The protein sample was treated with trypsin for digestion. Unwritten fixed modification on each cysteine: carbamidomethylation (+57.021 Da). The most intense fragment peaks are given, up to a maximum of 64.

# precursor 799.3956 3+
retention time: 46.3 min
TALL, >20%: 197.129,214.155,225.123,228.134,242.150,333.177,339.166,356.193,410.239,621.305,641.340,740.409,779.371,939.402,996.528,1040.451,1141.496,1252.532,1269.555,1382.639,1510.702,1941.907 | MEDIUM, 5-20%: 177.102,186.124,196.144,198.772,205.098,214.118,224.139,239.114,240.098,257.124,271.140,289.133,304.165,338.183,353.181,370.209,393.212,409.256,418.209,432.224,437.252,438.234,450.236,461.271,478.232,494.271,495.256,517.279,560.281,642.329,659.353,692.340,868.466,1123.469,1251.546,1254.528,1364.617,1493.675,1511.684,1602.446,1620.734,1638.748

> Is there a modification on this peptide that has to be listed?
No, there is none to report.

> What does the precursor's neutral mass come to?
Taking the proton mass 1.00728 off the m/z and then multiplying by 3 gives 2395.165 Da.

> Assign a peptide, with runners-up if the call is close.
QLNVGFVQQIQTTCSACKGEK [very high]

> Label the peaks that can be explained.
1269.555 y11, 1141.496 y10, 339.166 b3-NH3, 1382.639 y12, 1252.532 y11-NH3, 1040.451 y9, 214.155 a2, 939.402 y8, 356.193 b3, 242.150 b2, 996.528 b9-H2O, 779.371 y7, 225.123 b2-NH3, 621.305 y5, 641.340 b6-H2O, 740.409 b7-H2O, 1510.702 y13, 333.177 y3, 228.134 int(LN), 1941.907 y17, 304.165 int(VGF), 338.183 b3-H2O, 438.234 b4-NH3, 495.256 b5-NH3, 257.124 int(QQ), 186.124 int(KG), 1620.734 y14-H2O, 461.271 y4, 1638.748 y14, 868.466 b8-H2O, 692.340 y6, 1493.675 y13-NH3, 642.329 b6-NH3, 1251.546 y11-H2O, 224.139 b2-H2O, 214.118 int(NV), 205.098 int(GF), 659.353 b6, 437.252 b4-H2O, 370.209 int(QQI), 177.102 int(GF-CO), 1364.617 y12-H2O, 494.271 b5-H2O, 271.140 int(NVG), 289.133 int(CK), 418.209 int(NVGF), 432.224 int(GFVQ)

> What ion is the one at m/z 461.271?
The ion y4 accounts for m/z 461.271: the last 4 residues (KGEK), charge 1+.

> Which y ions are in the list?
y3, y4, y5, y6, y7, y8, y9, y10, y11, y12, y13, y14 and y17.

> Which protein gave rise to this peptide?
Putative hsp40, subfamily A, members 1,2,4 (G4V805), residues 164 to 184.

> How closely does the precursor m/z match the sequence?
Theoretical m/z = 799.3947, thus error = +1.1 ppm.